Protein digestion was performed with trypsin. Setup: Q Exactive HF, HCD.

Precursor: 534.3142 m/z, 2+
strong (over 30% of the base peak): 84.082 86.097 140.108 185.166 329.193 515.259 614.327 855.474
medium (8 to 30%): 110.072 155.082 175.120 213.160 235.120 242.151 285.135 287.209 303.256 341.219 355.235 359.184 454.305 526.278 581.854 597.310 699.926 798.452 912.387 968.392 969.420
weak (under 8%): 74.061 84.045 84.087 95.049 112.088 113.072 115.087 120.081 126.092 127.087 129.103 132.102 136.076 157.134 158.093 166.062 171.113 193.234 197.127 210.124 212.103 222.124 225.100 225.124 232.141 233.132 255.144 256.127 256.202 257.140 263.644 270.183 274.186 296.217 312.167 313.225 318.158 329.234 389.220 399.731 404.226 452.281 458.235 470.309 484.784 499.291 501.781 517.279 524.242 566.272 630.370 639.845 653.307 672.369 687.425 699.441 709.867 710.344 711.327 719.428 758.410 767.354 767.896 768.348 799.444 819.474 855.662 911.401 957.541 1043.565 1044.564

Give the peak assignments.
175.120 is y1 +R; 232.141 is y2 +G; 329.193 is y3 +P; 458.235 is y4 +E; 515.259 is y5 +G; 614.327 is y6 +V; 798.452 is y7 +K(+56.03); 399.731 is y7^2+; 855.474 is y8 +G; 484.784 is y9^2+ +L; 213.160 is b2 +VL; 270.183 is b3 +G; 454.305 is b4 +K(+56.03); 158.093 is y1-NH3; 312.167 is y3-NH3; 819.474 is b8-NH3; 185.166 is a2; 127.087 is int. PG-CO; 155.082 is int. PG; 171.113 is int. LG; 242.151 is int. GK(+56.03); 341.219 is int. GK(+56.03)V; 355.235 is int. LGK(+56.03); 84.045 is Imm-E-H2O; 86.097 is Imm-L/I; 112.088 is Imm-R-NH3

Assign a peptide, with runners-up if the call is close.
  VLGK(+56.03)VGEPGR (0.90)